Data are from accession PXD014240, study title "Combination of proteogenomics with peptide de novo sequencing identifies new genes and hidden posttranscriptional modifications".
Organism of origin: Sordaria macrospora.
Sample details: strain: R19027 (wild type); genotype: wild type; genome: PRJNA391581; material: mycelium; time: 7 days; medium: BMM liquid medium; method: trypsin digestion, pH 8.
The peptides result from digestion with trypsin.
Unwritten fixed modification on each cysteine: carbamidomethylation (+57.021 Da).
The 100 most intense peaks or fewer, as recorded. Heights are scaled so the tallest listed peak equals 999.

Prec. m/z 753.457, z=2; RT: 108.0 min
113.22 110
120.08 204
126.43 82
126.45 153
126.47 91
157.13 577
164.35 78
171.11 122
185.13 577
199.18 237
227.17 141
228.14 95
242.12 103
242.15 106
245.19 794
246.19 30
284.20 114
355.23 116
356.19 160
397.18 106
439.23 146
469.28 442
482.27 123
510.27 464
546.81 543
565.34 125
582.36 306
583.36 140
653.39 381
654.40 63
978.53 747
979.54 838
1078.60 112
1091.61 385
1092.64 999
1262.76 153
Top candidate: ILQNLAGGPNIVALL 0.99
Theoretical neutral mass: 1504.8977 Da | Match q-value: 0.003 | Specificity: one end was not made by the enzyme | Stretches of unproven order: G7-N10, V12-A13
Peak identities: a2 = 199.18, b2 = 227.17, internal LAG = 242.15, y2 = 245.19, y2 iso1 = 246.19, internal IVA = 284.20, b3 = 355.23, internal LQN = 356.19, b4 = 469.28, b5-NH3 = 565.34, b5 = 582.36, b5 iso1 = 583.36, b6 = 653.39, b6 iso1 = 654.40, b10 = 978.53, b11 = 1091.61